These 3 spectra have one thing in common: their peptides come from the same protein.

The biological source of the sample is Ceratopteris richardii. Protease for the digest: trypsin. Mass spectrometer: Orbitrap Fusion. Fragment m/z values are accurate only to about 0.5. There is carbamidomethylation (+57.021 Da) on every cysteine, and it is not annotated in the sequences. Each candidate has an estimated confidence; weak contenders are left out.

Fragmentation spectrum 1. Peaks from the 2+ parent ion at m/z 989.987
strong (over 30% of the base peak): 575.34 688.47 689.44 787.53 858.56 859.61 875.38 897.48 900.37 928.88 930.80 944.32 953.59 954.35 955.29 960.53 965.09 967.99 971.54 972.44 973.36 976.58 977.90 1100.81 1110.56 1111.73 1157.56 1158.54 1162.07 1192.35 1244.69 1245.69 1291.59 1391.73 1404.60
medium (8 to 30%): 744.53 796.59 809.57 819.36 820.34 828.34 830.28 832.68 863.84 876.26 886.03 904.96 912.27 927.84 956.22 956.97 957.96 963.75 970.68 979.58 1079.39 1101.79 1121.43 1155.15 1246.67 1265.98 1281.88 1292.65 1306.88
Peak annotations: y5 = 575.34, y6 = 688.47, y7 = 787.53, y8 = 858.56, y11 = 1100.81, y12 = 1157.56, y13 = 1244.69, y14 = 1391.73, b11 = 1121.43, b12 = 1192.35, b13 = 1291.59, b14 = 1404.60, y16-H2O++ = 809.57, y6 isotope = 689.44, y11 isotope = 1101.79, y13 isotope = 1245.69, b13 isotope = 1292.65
Proposed sequence: DDIDEM[Oxidation]SGGNAAVLTTIIK - 99%

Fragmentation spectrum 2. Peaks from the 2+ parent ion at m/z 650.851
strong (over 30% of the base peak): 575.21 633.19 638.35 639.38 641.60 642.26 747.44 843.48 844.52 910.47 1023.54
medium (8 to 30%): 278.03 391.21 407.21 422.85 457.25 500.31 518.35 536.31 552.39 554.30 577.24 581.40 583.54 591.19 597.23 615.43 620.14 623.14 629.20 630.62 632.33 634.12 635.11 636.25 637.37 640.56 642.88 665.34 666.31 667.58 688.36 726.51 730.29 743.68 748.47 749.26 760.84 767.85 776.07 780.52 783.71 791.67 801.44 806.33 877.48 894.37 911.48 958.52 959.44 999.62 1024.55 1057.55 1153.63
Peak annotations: y3 = 407.21, y5 = 577.24, y7 = 747.44, y8 = 910.47, y9 = 1023.54, b2 = 278.03, b3 = 391.21, b4 = 554.30, b8 = 894.37, b9 = 1057.55, b4-H2O = 536.31, b7-NH3 = 806.33, b8-NH3 = 877.48, precursor-H2O++ = 641.60, y7 isotope = 748.47, y8 isotope = 911.48, y9 isotope = 1024.55
Proposed sequence: YNLYGLVAYPK - 99%

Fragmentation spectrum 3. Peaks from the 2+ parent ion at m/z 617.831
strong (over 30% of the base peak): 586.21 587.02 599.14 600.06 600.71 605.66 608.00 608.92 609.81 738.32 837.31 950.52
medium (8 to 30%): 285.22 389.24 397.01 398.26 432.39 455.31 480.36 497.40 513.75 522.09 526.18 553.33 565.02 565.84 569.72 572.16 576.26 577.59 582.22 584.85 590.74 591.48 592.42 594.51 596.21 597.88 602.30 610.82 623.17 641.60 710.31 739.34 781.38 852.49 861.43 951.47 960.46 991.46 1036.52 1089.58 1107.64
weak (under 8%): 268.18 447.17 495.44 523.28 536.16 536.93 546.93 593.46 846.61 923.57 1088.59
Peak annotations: y3 = 389.24, y4 = 526.18, y5 = 623.17, y6 = 738.32, y7 = 837.31, y8 = 950.52, b3 = 285.22, b4 = 398.26, b5 = 497.40, b8 = 846.61, b9 = 960.46, b10 = 1088.59, b3-NH3 = 268.18, precursor-H2O++ = 608.92, y6 isotope = 739.34, y8 isotope = 951.47
Proposed sequence: NGLLVDPHNQK - 99%

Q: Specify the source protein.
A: Sucrose-phosphate synthase (KP509_18G044300, A0A8T2SQR9).

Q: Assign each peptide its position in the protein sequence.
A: DDIDEMSGGNAAVLTTIIK (552-570), YNLYGLVAYPK (575-585), NGLLVDPHNQK (646-656).

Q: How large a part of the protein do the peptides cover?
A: Together they cover 41 out of 1069 residues (4%).